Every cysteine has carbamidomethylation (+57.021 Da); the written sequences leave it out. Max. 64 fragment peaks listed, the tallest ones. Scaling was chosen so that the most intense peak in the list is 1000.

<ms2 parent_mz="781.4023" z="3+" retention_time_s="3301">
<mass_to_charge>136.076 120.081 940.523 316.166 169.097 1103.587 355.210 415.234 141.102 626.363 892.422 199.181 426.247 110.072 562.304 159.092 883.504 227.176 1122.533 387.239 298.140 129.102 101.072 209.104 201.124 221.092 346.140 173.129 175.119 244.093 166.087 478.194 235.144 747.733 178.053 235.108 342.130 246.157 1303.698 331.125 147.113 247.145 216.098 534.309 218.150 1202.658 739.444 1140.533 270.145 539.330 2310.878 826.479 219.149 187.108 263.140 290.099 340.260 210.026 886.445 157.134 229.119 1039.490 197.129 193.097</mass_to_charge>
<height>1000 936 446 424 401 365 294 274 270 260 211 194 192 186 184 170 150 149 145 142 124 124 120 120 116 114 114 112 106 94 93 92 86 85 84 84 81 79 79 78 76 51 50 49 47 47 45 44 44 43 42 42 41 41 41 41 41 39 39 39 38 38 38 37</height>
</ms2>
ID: PAFVFSQDFTVYGGSLSLAHAK (99%)
Modifications: none | Elemental formula: C110H160N26O31 | Monoisotopic mass: 2341.1743 Da | Precursor mass error: +4.6 ppm | Intensity explained: 81% | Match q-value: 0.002 | Observed mass: 2341.185 Da
Explained peaks: 136.076 imm(Y), 120.081 imm(F), 940.523 y10, 316.166 b3, 169.097 b2, 1103.587 y11, 355.210 y3, 415.234 b4, 141.102 a2, 626.363 y6, 892.422 b8, 426.247 y4, 110.072 imm(H), 562.304 b5, 883.504 y9, 1122.533 b10-H2O, 387.239 a4, 129.102 y1-H2O, 101.072 imm(Q), 209.104 int(AH), 201.124 y2-NH3, 221.092 int(YG), 244.093 int(QD), 478.194 int(FSQD), 235.144 int(VY-CO), 235.108 int(FS), 1303.698 y13, 331.125 int(SQD), 147.113 y1, 247.145 int(FV), 216.098 int(SQ), 534.309 a5, 218.150 y2, 1202.658 y12, 739.444 y7, 1140.533 b10, 539.330 y5, 826.479 y8, 219.149 int(FV-CO), 263.140 int(VY), 1039.490 b9, 193.097 int(YG-CO)

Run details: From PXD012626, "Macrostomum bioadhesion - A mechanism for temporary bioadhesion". The sample originates from Macrostomum lignano. Conditions of this sample: strain: DV1; material: tail tissue; extract: deglycosylated. Cleaved with trypsin. Fragmentation: HCD; instrument: Q Exactive.